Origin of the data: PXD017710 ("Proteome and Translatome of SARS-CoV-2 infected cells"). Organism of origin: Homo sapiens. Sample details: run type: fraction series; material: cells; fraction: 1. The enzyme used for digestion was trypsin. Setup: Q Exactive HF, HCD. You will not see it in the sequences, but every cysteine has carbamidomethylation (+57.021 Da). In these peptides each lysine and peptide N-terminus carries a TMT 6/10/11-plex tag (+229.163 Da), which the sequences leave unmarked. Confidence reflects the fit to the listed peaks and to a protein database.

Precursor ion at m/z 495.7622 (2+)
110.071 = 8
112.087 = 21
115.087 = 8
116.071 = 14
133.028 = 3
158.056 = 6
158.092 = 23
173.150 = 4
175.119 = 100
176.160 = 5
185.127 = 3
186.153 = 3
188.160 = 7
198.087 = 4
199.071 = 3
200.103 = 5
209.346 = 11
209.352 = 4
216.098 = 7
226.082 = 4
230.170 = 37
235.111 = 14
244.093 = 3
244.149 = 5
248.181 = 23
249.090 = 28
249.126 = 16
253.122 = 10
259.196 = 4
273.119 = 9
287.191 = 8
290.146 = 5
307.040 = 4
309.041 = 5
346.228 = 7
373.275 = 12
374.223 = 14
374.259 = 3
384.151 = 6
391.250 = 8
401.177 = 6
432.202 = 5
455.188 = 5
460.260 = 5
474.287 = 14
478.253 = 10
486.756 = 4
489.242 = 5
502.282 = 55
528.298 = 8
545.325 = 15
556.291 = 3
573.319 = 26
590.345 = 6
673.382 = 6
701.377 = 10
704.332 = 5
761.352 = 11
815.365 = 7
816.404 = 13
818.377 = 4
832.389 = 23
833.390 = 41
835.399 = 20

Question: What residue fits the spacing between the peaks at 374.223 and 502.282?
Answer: The match is glutamine (Q): gap 128.059, residue mass 128.059.

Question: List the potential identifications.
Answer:
  GSQAQDR	secure

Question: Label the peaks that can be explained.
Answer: [(112.087, "immonium R-NH3"), (158.092, "y1-NH3"), (175.119, "y1"), (198.087, "internal-SQ-H2O"), (200.103, "internal-QA"), (216.098, "internal-SQ"), (230.170, "intact tag"), (244.093, "internal-QD"), (259.196, "a1"), (273.119, "y2-NH3"), (287.191, "b1"), (290.146, "y2"), (346.228, "a2"), (374.223, "b2"), (401.177, "y3-NH3"), (474.287, "a3"), (486.756, "precursor-H2O++"), (489.242, "y4"), (502.282, "b3"), (545.325, "a4"), (556.291, "b4-NH3"), (573.319, "b4"), (673.382, "a5"), (701.377, "b5"), (704.332, "y6"), (816.404, "b6")]

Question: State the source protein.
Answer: ATP-dependent translocase ABCB1 (ABCB1, P08183), residues 674 to 680.

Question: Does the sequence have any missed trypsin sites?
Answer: It has none.

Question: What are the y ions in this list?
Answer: y1, y2, y4 and y6.